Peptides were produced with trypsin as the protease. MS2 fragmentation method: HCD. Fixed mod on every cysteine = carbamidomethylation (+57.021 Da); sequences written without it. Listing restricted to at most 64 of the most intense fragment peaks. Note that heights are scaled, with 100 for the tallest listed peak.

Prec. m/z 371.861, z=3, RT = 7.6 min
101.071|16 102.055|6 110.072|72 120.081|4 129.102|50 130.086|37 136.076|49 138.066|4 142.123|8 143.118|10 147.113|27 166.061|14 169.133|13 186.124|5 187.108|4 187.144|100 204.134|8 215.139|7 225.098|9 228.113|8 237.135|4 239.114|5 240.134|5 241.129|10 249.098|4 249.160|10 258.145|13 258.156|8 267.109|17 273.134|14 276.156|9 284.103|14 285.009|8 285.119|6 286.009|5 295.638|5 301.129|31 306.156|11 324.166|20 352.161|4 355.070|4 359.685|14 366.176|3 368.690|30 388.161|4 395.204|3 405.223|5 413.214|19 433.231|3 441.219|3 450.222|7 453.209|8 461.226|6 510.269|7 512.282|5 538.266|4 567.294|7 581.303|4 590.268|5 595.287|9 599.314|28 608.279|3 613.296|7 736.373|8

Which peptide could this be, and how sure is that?
TLYHSVHEK (99%)

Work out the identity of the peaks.
102.055 = immonium E; 110.072 = immonium H; 129.102 = y1-H2O; 130.086 = y1-NH3; 136.076 = immonium Y; 147.113 = y1; 187.108 = SV internal; 187.144 = a2; 215.139 = b2; 225.098 = HS internal; 237.135 = VH internal; 239.114 = HE-CO internal; 249.098 = HE-H2O internal; 258.145 = y2-H2O; 267.109 = HE internal; 273.134 = YH-CO internal; 276.156 = y2; 301.129 = YH internal; 306.156 = HSV-H2O internal; 324.166 = HSV internal; 359.685 = y6-H2O++; 366.176 = VHE internal; 368.690 = y6++; 388.161 = YHS internal; 395.204 = y3-H2O; 413.214 = y3; 441.219 = y7-H2O++; 450.222 = y7++; 453.209 = SVHE internal; 461.226 = HSVH internal; 512.282 = y4; 581.303 = y5-H2O; 599.314 = y5; 736.373 = y6

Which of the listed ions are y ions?
y1, y2, y3, y4, y5, y6 and y7.

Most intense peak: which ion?
The peak at m/z 187.144 is the ion a2, which here means the first 2 residues (TL), charge 1+, minus CO.

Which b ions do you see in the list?
b2.

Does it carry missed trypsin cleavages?
None were missed.